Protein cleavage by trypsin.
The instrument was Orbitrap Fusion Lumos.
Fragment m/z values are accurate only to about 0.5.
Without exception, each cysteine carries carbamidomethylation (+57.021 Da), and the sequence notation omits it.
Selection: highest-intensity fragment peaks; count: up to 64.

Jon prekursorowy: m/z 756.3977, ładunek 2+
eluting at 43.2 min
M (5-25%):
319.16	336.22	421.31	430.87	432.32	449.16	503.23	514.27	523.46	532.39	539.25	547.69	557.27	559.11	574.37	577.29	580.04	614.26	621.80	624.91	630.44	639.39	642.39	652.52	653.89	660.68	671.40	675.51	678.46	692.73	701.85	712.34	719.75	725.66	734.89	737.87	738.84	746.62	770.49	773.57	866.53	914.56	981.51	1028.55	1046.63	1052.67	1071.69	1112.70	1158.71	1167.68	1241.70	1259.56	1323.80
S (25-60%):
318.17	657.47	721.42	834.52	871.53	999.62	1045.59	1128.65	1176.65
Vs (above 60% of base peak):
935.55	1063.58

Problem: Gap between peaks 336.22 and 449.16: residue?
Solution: With a residue mass of 113.08, leucine or isoleucine (L/I) matches the gap of 112.94.

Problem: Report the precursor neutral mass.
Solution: Computed: 1510.781 Da. Method: (m/z − 1.00728) × 2.

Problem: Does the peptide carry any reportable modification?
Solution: Yes, specifically oxidation on M8.

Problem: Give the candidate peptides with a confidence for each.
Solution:
1. TSFLQTIM(+15.99)AALGSR	0.99

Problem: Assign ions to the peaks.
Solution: b3-H2O (318.17), b3 (336.22), a4 (421.31), y4 (432.32), b4 (449.16), y5 (503.23), y10-H2O++ (523.46), y10++ (532.39), y6-NH3 (557.27), y6 (574.37), b5 (577.29), b6 (678.46), y7 (721.42), b7-H2O (773.57), y8 (834.52), y9 (935.55), a9 (981.51), y10-H2O (1045.59), a10 (1052.67), y10 (1063.58), y11-H2O (1158.71), y11 (1176.65), y12 (1323.80)

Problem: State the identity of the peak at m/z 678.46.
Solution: m/z 678.46 corresponds to b6, i.e. the first 6 residues (TSFLQT), charge 1+.

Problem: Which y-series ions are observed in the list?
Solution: y4, y5, y6, y7, y8, y9, y10, y11 and y12.

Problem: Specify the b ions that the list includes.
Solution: b3, b4, b5 and b6.

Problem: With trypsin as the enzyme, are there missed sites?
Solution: None.